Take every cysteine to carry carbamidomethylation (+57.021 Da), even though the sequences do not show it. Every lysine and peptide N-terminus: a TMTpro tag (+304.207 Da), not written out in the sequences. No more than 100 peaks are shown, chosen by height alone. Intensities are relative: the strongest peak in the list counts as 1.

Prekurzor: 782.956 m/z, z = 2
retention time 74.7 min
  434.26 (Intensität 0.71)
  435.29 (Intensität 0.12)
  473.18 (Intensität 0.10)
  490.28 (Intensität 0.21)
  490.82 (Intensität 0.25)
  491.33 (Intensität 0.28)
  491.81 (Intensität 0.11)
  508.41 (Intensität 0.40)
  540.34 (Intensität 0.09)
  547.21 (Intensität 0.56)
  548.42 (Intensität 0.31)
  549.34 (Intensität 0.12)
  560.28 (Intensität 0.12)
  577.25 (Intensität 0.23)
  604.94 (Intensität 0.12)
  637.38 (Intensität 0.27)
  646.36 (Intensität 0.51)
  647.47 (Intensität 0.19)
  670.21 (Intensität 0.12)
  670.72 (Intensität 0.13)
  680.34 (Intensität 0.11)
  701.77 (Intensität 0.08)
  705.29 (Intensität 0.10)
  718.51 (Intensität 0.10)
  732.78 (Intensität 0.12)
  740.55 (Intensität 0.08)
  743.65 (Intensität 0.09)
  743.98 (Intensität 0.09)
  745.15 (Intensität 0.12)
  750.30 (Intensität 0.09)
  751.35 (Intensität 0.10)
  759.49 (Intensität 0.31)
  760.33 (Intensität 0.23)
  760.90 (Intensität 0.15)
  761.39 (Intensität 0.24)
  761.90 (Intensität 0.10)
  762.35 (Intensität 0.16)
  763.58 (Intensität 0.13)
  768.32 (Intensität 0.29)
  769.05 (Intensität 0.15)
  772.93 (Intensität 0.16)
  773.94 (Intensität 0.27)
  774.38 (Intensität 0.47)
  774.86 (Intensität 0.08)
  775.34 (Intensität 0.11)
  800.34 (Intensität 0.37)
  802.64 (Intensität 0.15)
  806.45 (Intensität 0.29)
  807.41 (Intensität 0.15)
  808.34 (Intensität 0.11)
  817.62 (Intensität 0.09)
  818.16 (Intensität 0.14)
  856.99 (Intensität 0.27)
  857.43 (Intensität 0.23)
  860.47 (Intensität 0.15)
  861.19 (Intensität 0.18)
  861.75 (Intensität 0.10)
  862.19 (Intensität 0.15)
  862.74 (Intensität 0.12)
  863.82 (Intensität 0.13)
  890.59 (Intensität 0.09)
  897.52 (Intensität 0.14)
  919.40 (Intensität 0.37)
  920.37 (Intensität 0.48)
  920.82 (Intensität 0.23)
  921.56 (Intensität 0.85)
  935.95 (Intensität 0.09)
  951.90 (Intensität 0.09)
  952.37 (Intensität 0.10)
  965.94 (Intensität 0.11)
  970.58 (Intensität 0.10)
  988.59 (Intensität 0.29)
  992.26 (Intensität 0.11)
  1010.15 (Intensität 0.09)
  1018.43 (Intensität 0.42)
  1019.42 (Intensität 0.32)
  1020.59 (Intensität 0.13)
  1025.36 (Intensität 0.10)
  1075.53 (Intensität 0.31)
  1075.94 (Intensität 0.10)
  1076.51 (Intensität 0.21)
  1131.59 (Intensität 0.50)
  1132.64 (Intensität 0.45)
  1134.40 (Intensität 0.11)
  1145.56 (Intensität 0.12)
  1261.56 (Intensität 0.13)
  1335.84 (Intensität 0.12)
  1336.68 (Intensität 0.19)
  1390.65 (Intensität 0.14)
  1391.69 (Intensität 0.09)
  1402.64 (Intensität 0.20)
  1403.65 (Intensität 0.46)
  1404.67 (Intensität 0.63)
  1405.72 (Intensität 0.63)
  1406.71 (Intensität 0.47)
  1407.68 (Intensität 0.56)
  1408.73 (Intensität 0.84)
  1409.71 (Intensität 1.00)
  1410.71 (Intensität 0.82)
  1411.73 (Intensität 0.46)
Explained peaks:
m/z 490.28: y4
m/z 577.25: y5 +S
m/z 705.29: y6 +Q
m/z 806.45: y7 +T
m/z 919.40: y8 +L
m/z 1018.43: y9 +V
m/z 1131.59: y10 +I
m/z 434.26: b1 +E
m/z 547.21: b2 +I
m/z 646.36: b3 +V
m/z 759.49: b4 +L
m/z 860.47: b5 +T
m/z 988.59: b6 +Q
m/z 1075.53: b7 +S
m/z 1390.65: b10 +PAF
m/z 473.18: y4-NH3
m/z 970.58: b6-H2O
m/z 773.94: precursor-H2O 2+
m/z 435.29: b1 isotope
m/z 647.47: b3 isotope
m/z 807.41: y7 isotope
m/z 1019.42: y9 isotope
m/z 1132.64: y10 isotope
m/z 1391.69: b10 isotope
First choice: EIVLTQSPAFR, almost certain, 99%
Modifications: only the fixed ones | Bonds covered: 8 of 10 | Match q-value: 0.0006 | Measured neutral mass: 1563.897 Da | Order taken from the database: P8-F10

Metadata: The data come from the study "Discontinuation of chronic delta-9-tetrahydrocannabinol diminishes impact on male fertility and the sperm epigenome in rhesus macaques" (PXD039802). Species sampled: Macaca mulatta. Recorded for this sample: run type: fraction series; material: seminal fluid; mixed conditions: pre-THC, moderate THC, heavy THC and post-discontinuation samples plus pooled reference. Proteolytic enzyme: trypsin. MS/MS acquired on Orbitrap Fusion. MS2 resolution: low (0.5 m/z tolerance).